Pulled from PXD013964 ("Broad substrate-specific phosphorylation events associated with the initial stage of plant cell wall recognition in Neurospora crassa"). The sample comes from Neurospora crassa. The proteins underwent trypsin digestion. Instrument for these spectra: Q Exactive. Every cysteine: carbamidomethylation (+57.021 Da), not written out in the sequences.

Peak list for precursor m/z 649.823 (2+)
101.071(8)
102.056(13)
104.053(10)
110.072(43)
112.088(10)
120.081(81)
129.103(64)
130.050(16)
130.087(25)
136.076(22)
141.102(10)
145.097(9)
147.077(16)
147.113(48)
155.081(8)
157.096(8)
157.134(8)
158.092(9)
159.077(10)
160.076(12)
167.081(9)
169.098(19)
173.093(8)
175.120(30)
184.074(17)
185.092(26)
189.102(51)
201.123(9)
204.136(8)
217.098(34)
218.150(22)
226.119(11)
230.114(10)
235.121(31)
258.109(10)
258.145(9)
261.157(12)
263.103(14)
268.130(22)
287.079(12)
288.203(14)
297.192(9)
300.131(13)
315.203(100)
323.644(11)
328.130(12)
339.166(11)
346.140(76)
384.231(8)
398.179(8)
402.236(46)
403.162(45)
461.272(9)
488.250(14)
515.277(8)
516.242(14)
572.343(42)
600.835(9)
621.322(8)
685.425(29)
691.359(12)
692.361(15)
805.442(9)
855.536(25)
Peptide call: S(+79.97)FEGLLGLSPAK
Match confidence: 99%
Chemical formula: C56H92N13O20P; Intensity explained: 58%; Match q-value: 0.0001; Order taken from the database: S1-E3, G4-L5, G7-L8
Annotated peaks: 102.056 = imm. E | 120.081 = imm. F | 129.103 = y1-H2O | 130.087 = y1-NH3 | 141.102 = int(PA-CO) | 147.113 = y1 | 157.096 = int(SP-CO) | 167.081 = int(SP-H2O) | 169.098 = int(PA) | 185.092 = int(SP) | 201.123 = y2-NH3 | 217.098 = b2-H3PO4 | 218.150 = y2 | 258.145 = int(GLS) | 287.079 = a2 | 297.192 = y3-H2O | 315.203 = y3 | 346.140 = b3-H3PO4 | 402.236 = y4 | 403.162 = b4-H3PO4 | 516.242 = b5-H3PO4 | 572.343 = y6 | 600.835 = precursor-H3PO4++ | 685.425 = y7 | 855.536 = y9